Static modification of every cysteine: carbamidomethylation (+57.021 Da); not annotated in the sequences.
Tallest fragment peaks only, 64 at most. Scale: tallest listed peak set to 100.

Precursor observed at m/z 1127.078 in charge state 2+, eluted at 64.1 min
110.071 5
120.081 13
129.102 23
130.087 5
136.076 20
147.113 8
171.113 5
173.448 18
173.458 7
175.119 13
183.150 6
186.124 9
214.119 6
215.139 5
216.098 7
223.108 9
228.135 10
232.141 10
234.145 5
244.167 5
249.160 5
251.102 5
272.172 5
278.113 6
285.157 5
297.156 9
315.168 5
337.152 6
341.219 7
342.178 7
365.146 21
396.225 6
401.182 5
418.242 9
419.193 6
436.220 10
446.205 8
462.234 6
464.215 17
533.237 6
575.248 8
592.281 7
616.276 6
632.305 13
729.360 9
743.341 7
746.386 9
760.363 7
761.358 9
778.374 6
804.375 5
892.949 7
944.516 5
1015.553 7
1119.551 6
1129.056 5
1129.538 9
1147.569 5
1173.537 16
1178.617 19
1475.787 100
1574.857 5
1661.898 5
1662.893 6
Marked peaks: 175.119 [y1 +R] | 232.141 [y2 +G] | 418.242 [y4 +SV] | 944.516 [y9] | 1015.553 [y10 +A] | 1178.617 [y11 +Y] | 1475.787 [y14 +PTV] | 1574.857 [y15 +V] | 1661.898 [y16 +S] | 251.102 [b2 +SY] | 365.146 [b3 +N] | 464.215 [b4 +V] | 778.374 [b7 +QSV] | 446.205 [b4-18] | 575.248 [b5-17] | 760.363 [b7-18] | 223.108 [a2] | 337.152 [a3] | 436.220 [a4] | 186.124 [internal-NV-28] | 214.119 [internal-NV] | 216.098 [internal-QS] | 228.135 [internal-VQ] | 278.113 [internal-YN] | 297.156 [internal-VQS-18] | 315.168 [internal-VQS] | 342.178 [internal-NVQ] | 136.076 [imm(Y)] | 1662.893 [y16 13C]
Candidates: {"SYNVQSVPTVYANGELLSVGR": "99%"}
PTMs: none; Theoretical neutral mass: 2252.1437 Da; Explained intensity: 57%; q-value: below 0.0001; Neutral mass: 2252.141 Da; Residues whose order the peaks leave open: S1-Y2, P8-V10, N13-L17, S18-V19

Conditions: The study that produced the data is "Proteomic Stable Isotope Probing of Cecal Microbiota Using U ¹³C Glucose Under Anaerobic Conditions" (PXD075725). Sample details: organism: mouse cecal microbiota; treatment: 100% U-13C glucose labelling; medium: deoxygenated M9 medium with 0.3 g/L sodium thioglycolate; setting: anaerobic incubation. Enzymatic digestion was performed using trypsin. Setup: Orbitrap Fusion Lumos, HCD.